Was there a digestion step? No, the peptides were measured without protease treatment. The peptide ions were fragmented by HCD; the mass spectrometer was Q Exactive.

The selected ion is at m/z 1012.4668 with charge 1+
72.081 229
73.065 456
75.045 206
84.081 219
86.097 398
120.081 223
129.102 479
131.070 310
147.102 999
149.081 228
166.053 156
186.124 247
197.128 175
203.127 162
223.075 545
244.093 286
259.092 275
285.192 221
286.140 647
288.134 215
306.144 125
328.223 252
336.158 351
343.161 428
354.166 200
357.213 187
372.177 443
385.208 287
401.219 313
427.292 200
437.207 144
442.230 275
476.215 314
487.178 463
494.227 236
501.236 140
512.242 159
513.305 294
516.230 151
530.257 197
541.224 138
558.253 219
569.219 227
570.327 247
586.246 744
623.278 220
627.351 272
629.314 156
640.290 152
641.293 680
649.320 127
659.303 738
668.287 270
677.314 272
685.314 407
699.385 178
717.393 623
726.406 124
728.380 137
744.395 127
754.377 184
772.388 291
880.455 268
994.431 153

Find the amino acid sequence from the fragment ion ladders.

The neutral mass is 1011.460 Da for the 1+ precursor at m/z 1012.4668.

y series read C-terminus first; origin at water plus a proton (19.018):
y1 166.053: +147.035 = M(+15.99)
y2 223.075: +57.022 = G
y3 336.158: +113.083 = L/I
y4 437.207: +101.049 = T
y5 494.227: +57.020 = G
y6 641.293: +147.066 = F
y7 754.377: +113.084 = L/I
Last y ion to whole peptide (MH+): 258.09 = possibly E + E

We read the b series from the N-terminus, starting from a proton (1.007):
b2 259.092: +258.085 = possibly E + E
b3 372.177: +113.085 = L/I
b 677.314: +305.137 = a gap, not read here
What is left from the last b ion to MH+ less water: 317.14 = a gap, not read here

These singly charged ions give only part of the sequence: (258.085 Da)LFGTLGM[+15.9949]. Any L could be I.

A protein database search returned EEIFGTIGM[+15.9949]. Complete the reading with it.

258.085 = EE (calculated 258.085)
Total: 1011.458 Da calculated, 1011.460 Da from the precursor.

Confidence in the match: 99%
Explained peaks: {"y1": 166.053, "y2": 223.075, "y3": 336.158, "y4": 437.207, "y5": 494.227, "y6": 641.293, "y7": 754.377, "b2": 259.092, "b3": 372.177, "b6": 677.314, "y5-H2O": 476.215, "b4-H2O": 501.236, "b5-H2O": 558.253, "b6-H2O": 659.303, "b7-H2O": 772.388, "a6": 649.320, "int. FGT-H2O": 288.134, "int. FGT": 306.144, "Imm-L/I": 86.097, "Imm-F": 120.081}